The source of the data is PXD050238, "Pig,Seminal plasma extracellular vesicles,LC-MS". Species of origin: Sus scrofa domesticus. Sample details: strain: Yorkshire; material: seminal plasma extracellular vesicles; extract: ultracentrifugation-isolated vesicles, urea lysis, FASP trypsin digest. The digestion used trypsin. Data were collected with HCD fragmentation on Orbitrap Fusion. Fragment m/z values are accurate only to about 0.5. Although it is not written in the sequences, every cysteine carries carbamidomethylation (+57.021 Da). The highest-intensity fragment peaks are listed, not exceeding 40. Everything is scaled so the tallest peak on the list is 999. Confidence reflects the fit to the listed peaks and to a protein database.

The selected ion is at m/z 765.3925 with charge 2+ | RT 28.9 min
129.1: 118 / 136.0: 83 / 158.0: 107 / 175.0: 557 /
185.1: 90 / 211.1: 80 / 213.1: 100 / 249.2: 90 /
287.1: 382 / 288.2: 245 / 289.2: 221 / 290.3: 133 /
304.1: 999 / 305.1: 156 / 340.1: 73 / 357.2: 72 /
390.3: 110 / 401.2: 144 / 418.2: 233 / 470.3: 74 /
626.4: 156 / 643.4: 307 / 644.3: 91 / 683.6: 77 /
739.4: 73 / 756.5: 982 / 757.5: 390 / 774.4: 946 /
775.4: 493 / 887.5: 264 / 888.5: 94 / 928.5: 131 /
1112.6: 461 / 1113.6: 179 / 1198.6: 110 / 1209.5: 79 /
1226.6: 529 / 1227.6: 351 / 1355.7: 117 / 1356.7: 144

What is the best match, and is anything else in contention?
1. FRNPSGDIPLEER (prob. 99%)

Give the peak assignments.
175.0 [y1], 643.4 [y5], 928.5 [y8], 1112.6 [y10], 1226.6 [y11], 418.2 [b3], 774.4 [b7], 887.5 [b8], 1355.7 [b12], 158.0 [y1-17], 626.4 [y5-17], 739.4 [y6-17], 401.2 [b3-17], 390.3 [a3], 1198.6 [a11], 287.1 [b2-17 or y2-17], 304.1 [y2 or b2], 644.3 [y5+i], 775.4 [b7+i], 888.5 [b8+i], 1113.6 [y10+i], 1227.6 [y11+i]

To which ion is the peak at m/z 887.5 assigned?
The peak at m/z 887.5 is the ion b8, which here means the first 8 residues (FRNPSGDI), charge 1+.

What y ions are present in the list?
y1, y5, y8, y10 and y11.